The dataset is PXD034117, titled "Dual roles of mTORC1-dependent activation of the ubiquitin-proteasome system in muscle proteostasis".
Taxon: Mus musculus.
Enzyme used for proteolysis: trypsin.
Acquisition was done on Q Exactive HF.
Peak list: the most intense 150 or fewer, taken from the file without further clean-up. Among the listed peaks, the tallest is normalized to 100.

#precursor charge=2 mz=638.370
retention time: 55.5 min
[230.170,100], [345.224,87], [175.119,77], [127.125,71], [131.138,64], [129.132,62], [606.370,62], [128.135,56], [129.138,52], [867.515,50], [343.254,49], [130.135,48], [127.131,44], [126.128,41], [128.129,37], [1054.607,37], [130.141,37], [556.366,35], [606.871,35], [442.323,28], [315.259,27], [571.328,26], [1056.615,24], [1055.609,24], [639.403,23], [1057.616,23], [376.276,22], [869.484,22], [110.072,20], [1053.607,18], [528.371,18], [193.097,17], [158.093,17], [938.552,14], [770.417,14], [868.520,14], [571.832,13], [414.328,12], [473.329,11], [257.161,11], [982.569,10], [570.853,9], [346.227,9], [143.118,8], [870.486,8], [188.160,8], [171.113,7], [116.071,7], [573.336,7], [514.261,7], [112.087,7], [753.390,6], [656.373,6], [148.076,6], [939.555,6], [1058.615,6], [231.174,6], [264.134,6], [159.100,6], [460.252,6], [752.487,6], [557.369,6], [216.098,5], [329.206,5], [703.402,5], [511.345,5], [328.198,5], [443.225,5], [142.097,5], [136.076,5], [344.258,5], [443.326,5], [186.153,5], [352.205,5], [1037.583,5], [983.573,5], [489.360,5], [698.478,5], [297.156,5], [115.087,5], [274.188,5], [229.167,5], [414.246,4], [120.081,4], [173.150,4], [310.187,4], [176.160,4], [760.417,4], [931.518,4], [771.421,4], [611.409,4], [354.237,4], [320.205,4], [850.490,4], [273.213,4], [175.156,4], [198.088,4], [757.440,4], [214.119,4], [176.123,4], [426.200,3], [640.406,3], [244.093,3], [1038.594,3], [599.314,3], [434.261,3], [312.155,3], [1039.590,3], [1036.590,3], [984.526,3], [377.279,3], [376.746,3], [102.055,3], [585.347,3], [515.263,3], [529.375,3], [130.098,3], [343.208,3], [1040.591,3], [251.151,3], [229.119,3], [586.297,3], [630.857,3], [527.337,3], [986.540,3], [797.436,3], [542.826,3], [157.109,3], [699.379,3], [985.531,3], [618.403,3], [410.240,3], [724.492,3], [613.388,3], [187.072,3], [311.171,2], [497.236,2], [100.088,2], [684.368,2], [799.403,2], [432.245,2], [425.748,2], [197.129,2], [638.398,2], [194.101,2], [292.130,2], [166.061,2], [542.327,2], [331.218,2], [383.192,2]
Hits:
- [TMT6plex]-LVNM[Oxidation]LDAVR (prob. 99%)
Modifications: a TMT 6/10/11-plex tag on the N-terminus and oxidation on M4
Intensity explained: 69%
Source protein: Caveolae-associated protein 2 (Cavin2, Q63918)
Taxon: Mus musculus
Observed mass: 1274.725 Da
Residues the ladder does not order: none
Explained peaks:
175.119	y1
274.188	y2
345.224	y3
460.252	y4
573.336	y5
343.254	b1
442.323	b2
556.366	b3
703.402	b4
931.518	b6
157.109	y1-H2O
158.093	y1-NH3
257.161	y2-NH3
328.198	y3-NH3
443.225	y4-NH3
656.373	y6-CH4SO
770.417	y7-CH4SO
869.484	y8-CH4SO
639.403	b4-CH4SO
752.487	b5-CH4SO
867.515	b6-CH4SO
938.552	b7-CH4SO
315.259	a1
414.328	a2
528.371	a3
606.370	parent-CH4SO++
112.087	imm R-NH3
230.170	whole tag
126.128	reporter ion
127.125	reporter ion
127.131	reporter ion
128.129	reporter ion
128.135	reporter ion
129.132	reporter ion
129.138	reporter ion
130.135	reporter ion
130.141	reporter ion
131.138	reporter ion
176.123	y1 M+1
231.174	whole tag M+1
344.258	b1 M+1
346.227	y3 M+1
443.326	b2 M+1
529.375	a3 M+1
557.369	b3 M+1
606.871	parent-CH4SO++ M+1
640.406	b4-CH4SO M+1
771.421	y7-CH4SO M+1
868.520	b6-CH4SO M+1
870.486	y8-CH4SO M+1
939.555	b7-CH4SO M+1